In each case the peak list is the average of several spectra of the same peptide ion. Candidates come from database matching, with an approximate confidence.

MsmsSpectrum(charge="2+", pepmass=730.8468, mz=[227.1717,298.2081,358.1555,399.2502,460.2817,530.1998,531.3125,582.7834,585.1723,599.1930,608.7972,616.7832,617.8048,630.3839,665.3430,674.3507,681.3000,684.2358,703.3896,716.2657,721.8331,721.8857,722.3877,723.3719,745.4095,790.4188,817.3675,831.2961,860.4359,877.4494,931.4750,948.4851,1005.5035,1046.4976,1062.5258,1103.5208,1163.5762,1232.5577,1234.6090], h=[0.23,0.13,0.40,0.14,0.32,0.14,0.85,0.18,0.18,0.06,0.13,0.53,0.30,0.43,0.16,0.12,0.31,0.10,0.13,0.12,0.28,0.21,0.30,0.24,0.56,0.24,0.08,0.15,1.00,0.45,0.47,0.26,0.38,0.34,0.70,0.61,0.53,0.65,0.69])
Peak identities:
* 460.2817 = y4
* 531.3125 = y5
* 630.3839 = y6
* 745.4095 = y7
* 860.4359 = y8
* 931.4750 = y9
* 1046.4976 = y10
* 1103.5208 = y11
* 1232.5577 = y12
* 616.7832 = y12++
* 681.3000 = y13++
* 358.1555 = b3
* 530.1998 = b5
* 716.2657 = b7
* 831.2961 = b8
* 721.8331 = prec-H2O++
Proposed peptide: VEEGDADDVATALR
Confidence: 99%
Matched intensity: 55%

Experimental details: The specimen is from Zea mays. Fragmentation was carried out by CID.